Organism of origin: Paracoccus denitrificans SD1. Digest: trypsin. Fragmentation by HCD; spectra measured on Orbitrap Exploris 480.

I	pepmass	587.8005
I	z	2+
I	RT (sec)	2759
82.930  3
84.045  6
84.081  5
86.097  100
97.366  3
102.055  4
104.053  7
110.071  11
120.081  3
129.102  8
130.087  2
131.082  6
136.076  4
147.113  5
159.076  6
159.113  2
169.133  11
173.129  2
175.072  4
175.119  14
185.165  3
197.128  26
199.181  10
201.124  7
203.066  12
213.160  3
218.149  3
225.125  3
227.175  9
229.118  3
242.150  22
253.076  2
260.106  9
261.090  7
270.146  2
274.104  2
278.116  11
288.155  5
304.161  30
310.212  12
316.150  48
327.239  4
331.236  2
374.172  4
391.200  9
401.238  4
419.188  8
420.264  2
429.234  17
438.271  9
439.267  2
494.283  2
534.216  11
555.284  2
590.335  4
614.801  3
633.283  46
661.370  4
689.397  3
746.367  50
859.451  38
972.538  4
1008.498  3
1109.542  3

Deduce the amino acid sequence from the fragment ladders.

The 2+ precursor at m/z 587.8005 corresponds to a neutral mass of 1173.586 Da.

Reading the y ions from the C-terminus, with water plus a proton (19.018) as the start:
y1 175.119: +156.101 = R
y2 304.161: +129.042 = E
y3 419.188: +115.027 = D
y4 534.216: +115.028 = D
y5 633.283: +99.067 = V
y6 746.367: +113.084 = L/I
y7 859.451: +113.084 = L/I
y8 972.538: +113.087 = L/I
MH+ exceeds the last y ion by 202.06, corresponding to a gap that may be D + S (this step gives no order)

b series | from N-terminus | start H+ (1.007):
b2 203.066: +202.059 = a gap that may be A + M, or C + V, or D + S (this step gives no order)
b3 316.150: +113.084 = L/I
b4 429.234: +113.084 = L/I

Together the steps give <gap 202.059>LLLVDDER, with each open stretch written as its mass. Each L may be isoleucine.

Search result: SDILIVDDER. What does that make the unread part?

SD weighs 202.059, for the gap of 202.059.
The whole peptide comes to 1173.588 Da, against 1173.586 measured.

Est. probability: 0.99
What each peak is: immonium L/I 86.097 | y6 746.367 | b3 316.150 | y5 633.283 | y7 859.451 | y2 304.161 | b4 429.234 | y1 175.119 | b2 203.066 | y4 534.216 | int(IL-CO) 199.181 | int(IL) 227.175 | y3 419.188 | int(DI-CO) 201.124 | immonium E-H2O 84.045 | a3 288.155 | immonium E 102.055 | a4 401.238 | y8 972.538 | a2 175.072 | int(IV-CO) 185.165 | int(IV) 213.160 | int(DI) 229.118
Probably mixed in: TGDEIHTSMEAGAMLAK/3 at m/z 587.94, with y1 147.113 | b2 159.076 | y2 218.149 | b3 274.104 | y3 331.236 | y6 590.335 | y7 661.370